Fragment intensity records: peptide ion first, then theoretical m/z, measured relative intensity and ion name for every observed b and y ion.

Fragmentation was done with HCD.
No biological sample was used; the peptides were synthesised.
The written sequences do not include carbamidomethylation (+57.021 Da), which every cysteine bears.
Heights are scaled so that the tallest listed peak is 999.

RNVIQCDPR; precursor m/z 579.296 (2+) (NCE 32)
(175.119 50) y1
(272.172 999) y2
(886.420 749) b7
(887.440 240) y7

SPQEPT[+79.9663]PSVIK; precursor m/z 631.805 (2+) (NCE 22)
(147.113 140) y1
(185.092 200) b2
(260.197 200) y2
(313.151 100) b3
(411.212 230) y7++
(442.193 909) b4
(539.763 300) y9++
(543.350 410) y5
(588.289 549) y10++
(821.417 999) y7
(950.459 110) y8
(1078.518 80) y9
(1116.497 130) b10

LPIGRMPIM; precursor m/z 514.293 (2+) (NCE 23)
(150.058 60) y1
(211.144 120) b2
(324.228 40) b3
(360.195 30) y3
(383.226 80) b7++
(409.225 50) y7++
(439.768 230) b8++
(457.751 999) y8++
(668.391 50) b6
(704.358 130) y6
(765.444 10) b7
(817.442 180) y7
(878.528 60) b8
(914.495 60) y8

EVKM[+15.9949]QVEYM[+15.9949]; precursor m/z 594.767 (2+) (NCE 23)
(166.053 729) y1
(229.118 90) b2
(329.117 999) y2
(357.213 20) b3
(430.713 20) b7++
(458.159 290) y3
(480.712 40) y7++
(504.249 30) b4
(512.244 40) b8++
(530.246 20) y8++
(557.228 130) y4
(632.307 170) b5
(731.376 250) b6
(832.322 60) y6
(860.418 310) b7
(960.417 240) y7
(1023.482 190) b8

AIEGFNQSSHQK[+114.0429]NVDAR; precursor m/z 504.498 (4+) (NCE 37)
(175.119 100) y1
(185.128 180) b2
(246.156 999) y2
(314.171 10) b3
(361.183 190) y3
(460.251 80) y4
(472.749 10) y7++
(541.279 150) y8++
(574.294 220) y5
(584.794 80) y9++
(628.311 190) y10++
(692.340 40) y11++
(749.361 120) y12++
(816.432 150) y6
(822.896 10) y13++
(851.406 20) y14++
(944.491 190) y7
(1081.550 40) y8
(1168.582 40) y9
(1255.614 30) y10

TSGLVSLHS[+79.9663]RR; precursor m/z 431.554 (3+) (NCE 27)
(166.114 30) y2++
(175.119 260) y1
(189.087 689) b2
(246.108 110) b3
(318.142 30) y4++
(331.220 60) y2
(359.193 50) b4
(374.684 50) y5++
(418.200 200) y6++
(458.261 30) b5
(467.735 340) y7++
(498.218 80) y3
(524.277 120) y8++
(552.787 999) y9++
(596.303 599) y10++
(635.277 60) y4
(748.361 90) y5
(835.393 50) y6

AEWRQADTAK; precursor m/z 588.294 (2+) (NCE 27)
(319.198 599) y3
(488.254 999) y8++
(857.390 799) b7
(1029.475 400) b9

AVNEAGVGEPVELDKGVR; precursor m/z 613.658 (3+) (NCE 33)
(171.113 266) b2
(175.119 240) y1
(285.156 202) b3
(331.209 152) y3
(408.732 51) y7++
(414.198 126) b4
(458.267 51) y8++
(459.304 329) y4
(485.235 25) b5
(506.793 974) y9++
(542.257 25) b6
(571.314 51) y10++
(574.331 164) y5
(599.825 354) y11++
(649.359 101) y12++
(677.870 215) y13++
(687.415 202) y6
(713.388 228) y14++
(777.910 38) y15++
(783.394 63) b16++
(816.457 341) y7
(834.931 89) y16++
(884.465 13) y17++
(915.526 101) y8
(1012.579 999) y9
(1141.621 38) y10
(1198.643 253) y11
(1354.733 38) y13
(1425.770 25) y14